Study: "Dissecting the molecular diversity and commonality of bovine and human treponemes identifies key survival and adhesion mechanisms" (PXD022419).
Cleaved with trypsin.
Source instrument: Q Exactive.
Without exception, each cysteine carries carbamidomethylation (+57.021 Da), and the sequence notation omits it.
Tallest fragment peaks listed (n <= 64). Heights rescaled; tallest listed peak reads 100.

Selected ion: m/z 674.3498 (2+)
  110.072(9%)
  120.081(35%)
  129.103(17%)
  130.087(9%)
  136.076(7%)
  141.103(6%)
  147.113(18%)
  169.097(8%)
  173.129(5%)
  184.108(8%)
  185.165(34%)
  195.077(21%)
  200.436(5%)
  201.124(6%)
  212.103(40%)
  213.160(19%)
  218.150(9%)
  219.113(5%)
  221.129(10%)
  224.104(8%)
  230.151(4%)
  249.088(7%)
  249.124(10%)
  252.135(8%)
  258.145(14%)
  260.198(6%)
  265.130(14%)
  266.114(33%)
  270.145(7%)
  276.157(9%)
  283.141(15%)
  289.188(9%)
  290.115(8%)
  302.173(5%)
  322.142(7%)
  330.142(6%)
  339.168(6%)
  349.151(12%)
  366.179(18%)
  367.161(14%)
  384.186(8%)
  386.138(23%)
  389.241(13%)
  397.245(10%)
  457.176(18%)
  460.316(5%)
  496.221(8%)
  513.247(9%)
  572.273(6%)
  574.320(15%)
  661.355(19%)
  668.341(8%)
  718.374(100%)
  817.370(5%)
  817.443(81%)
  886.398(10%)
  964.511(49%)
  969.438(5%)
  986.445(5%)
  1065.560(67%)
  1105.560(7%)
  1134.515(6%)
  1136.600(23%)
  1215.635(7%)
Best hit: NPATFVGSGQLEK (prob. 0.99)
Chemical formula: C59H94N16O20
Calculated monoisotopic mass: 1346.6830 Da
Precursor mass error: +1.5 ppm
Bonds covered: 10 of 12
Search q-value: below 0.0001
From protein: GTPase HflX (hflX, A0A0B7GXX2)
Residues: 68-80
Residues the ladder does not order: N1-P2, G9-Q10
Peak annotations:
  110.072(9%) [unassigned]
  120.081(35%) [imm F]
  129.103(17%) [y1-H2O]
  130.087(9%) [y1-NH3]
  136.076(7%) [unassigned]
  141.103(6%) [internal PA-CO]
  147.113(18%) [y1]
  169.097(8%) [internal PA]
  173.129(5%) [unassigned]
  184.108(8%) [a2]
  185.165(34%) [unassigned]
  195.077(21%) [b2-NH3]
  200.436(5%) [unassigned]
  201.124(6%) [unassigned]
  212.103(40%) [b2]
  213.160(19%) [unassigned]
  218.150(9%) [unassigned]
  219.113(5%) [unassigned]
  221.129(10%) [internal TF-CO]
  224.104(8%) [unassigned]
  230.151(4%) [unassigned]
  249.088(7%) [unassigned]
  249.124(10%) [internal TF]
  252.135(8%) [internal PAT-H2O]
  258.145(14%) [y2-H2O]
  260.198(6%) [unassigned]
  265.130(14%) [b3-H2O]
  266.114(33%) [b3-NH3]
  270.145(7%) [internal PAT]
  276.157(9%) [y2]
  283.141(15%) [b3]
  289.188(9%) [unassigned]
  290.115(8%) [unassigned]
  302.173(5%) [unassigned]
  322.142(7%) [unassigned]
  330.142(6%) [internal GSGQ]
  339.168(6%) [unassigned]
  349.151(12%) [unassigned]
  366.179(18%) [b4-H2O]
  367.161(14%) [b4-NH3]
  384.186(8%) [b4]
  386.138(23%) [unassigned]
  389.241(13%) [y3]
  397.245(10%) [unassigned]
  457.176(18%) [unassigned]
  460.316(5%) [unassigned]
  496.221(8%) [unassigned]
  513.247(9%) [b5-H2O]
  572.273(6%) [unassigned]
  574.320(15%) [y5]
  661.355(19%) [y6]
  668.341(8%) [unassigned]
  718.374(100%) [y7]
  817.370(5%) [unassigned]
  817.443(81%) [y8]
  886.398(10%) [unassigned]
  964.511(49%) [y9]
  969.438(5%) [unassigned]
  986.445(5%) [unassigned]
  1065.560(67%) [y10]
  1105.560(7%) [unassigned]
  1134.515(6%) [unassigned]
  1136.600(23%) [y11]
  1215.635(7%) [y12-H2O]